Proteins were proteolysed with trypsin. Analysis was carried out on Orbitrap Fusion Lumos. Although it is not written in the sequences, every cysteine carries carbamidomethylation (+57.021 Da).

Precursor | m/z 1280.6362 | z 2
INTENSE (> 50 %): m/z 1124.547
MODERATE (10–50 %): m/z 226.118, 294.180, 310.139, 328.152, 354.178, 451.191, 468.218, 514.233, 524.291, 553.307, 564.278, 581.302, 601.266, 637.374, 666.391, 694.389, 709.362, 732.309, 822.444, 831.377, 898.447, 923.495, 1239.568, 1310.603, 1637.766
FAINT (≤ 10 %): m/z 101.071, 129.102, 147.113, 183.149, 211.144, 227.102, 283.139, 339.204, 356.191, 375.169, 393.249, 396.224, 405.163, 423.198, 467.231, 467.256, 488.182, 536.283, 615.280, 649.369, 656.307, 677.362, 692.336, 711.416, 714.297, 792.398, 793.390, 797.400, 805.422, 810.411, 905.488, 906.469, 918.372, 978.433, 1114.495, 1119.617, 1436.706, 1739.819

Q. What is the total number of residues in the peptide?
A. The peptide has 23 residues.

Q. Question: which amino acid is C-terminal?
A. K = lysine.

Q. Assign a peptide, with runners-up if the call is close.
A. IPQGANLQTPVMADPETCLMVFK
Confidence in the match: 99%

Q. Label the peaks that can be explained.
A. 101.071 is immonium Q; 129.102 is y1-H2O; 147.113 is y1; 183.149 is a2; 211.144 is b2; 226.118 is internal PQ; 227.102 is internal PE; 283.139 is internal PQG; 294.180 is y2; 310.139 is internal PET-H2O; 328.152 is internal PET; 339.204 is b3; 354.178 is internal PQGA; 356.191 is internal NLQ; 375.169 is internal TCL; 393.249 is y3; 396.224 is b4; 405.163 is internal CLM; 467.256 is b5; 468.218 is internal PQGAN; 488.182 is internal PETC; 514.233 is internal PVMAD; 524.291 is y4; 553.307 is a6; 564.278 is b6-NH3; 581.302 is b6; 601.266 is internal PETCL; 637.374 is y5; 666.391 is a7; 677.362 is b7-NH3; 694.389 is b7; 732.309 is internal PETCLM; 797.400 is y6; 805.422 is b8-NH3; 822.444 is b8; 898.447 is y7; 905.488 is b9-H2O; 906.469 is b9-NH3; 923.495 is b9; 1119.617 is b11; 1124.547 is y9; 1239.568 is y10; 1310.603 is y11; 1436.706 is b14; 1637.766 is y14

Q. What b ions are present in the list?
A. b2, b3, b4, b5, b6, b7, b8, b9, b11 and b14.